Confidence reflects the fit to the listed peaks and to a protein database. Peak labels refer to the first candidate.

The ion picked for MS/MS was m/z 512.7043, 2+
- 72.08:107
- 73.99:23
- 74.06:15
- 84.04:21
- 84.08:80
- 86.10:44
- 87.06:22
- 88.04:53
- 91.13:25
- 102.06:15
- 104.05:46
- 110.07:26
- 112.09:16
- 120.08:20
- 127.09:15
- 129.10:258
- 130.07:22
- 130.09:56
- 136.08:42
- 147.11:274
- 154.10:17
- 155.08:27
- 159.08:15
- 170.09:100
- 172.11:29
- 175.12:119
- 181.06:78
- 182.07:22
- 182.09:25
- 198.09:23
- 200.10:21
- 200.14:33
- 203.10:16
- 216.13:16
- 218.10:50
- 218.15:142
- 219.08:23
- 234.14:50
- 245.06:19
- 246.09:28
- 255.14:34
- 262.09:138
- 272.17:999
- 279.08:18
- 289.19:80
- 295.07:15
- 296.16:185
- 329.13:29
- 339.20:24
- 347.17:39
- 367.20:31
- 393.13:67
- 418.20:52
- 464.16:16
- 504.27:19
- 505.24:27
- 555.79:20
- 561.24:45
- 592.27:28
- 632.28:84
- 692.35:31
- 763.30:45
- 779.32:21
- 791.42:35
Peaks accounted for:
272.17  y2
262.09  b2
175.12  y1
632.28  y6
393.13  b3
88.04  D immonium
104.05  M immonium
255.14  y2-NH3
329.13  b3-CH4SO
246.09  internal AAC
198.09  b2-CH4SO
87.06  a1
245.06  b2-NH3
112.09  R-NH3 immonium
464.16  b4
Peptide matches:
1. NM[+15.9949]MAACDPR	possible
2. NMM[+15.9949]AACDPR	possible
Too few site-determining ions to place the modification firmly.
Neutral mass: 1023.394 Da

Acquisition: The sample material stems from Homo sapiens. GFP-Trap pull-down from transfected HEK293 lysates, on-bead trypsin/LysC digestion, C18 StageTip desalting; nanoLC (50 cm C18, 91 min gradient) on Q Exactive HF-X, data-dependent top-20 HCD, label-free quantification. The sample: strain: HEK293; material: cell lysate; extract: GFP-Trap affinity pull-down. Digested with trypsin. MS2 spectra: HCD, acquired on Q Exactive HF-X.